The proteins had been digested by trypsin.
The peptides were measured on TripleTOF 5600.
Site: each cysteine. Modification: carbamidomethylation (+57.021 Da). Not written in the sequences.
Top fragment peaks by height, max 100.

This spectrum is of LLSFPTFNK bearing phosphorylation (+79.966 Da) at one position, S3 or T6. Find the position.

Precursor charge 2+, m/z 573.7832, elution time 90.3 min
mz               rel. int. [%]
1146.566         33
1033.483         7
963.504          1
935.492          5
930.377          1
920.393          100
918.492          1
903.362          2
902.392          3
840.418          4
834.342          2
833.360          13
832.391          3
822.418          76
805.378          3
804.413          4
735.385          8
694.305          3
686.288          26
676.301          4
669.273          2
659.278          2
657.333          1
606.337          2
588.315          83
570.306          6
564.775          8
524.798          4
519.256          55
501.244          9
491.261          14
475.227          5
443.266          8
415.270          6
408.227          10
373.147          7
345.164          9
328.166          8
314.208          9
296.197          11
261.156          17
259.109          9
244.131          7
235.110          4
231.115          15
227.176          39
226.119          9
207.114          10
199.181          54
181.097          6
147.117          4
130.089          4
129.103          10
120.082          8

site: T6 | peptide: LLSFPT[Phospho]FNK. Fits T6, not S3: b3 at 314.208, y5 at 686.288 and y6 at 833.360.

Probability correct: 99%
Assignments:
imm(F)	120.082
y1-H2O	129.103
y1-NH3	130.089
a2	199.181
internal SF-CO	207.114
b2	227.176
internal SF	235.110
y2-NH3	244.131
y2	261.156
b3-H2O	296.197
b3	314.208
y3	408.227
b4-H2O	443.266
y4-H3PO4	491.261
p-H3PO4++	524.798
p-H2O++	564.775
y5-H3PO4	588.315
y5-NH3	669.273
y5	686.288
y6-H3PO4	735.385
y7-H3PO4	822.418
y6	833.360
y7-H2O	902.392
y7-NH3	903.362
y7	920.393
y8-H3PO4	935.492
y8	1033.483
p	1146.566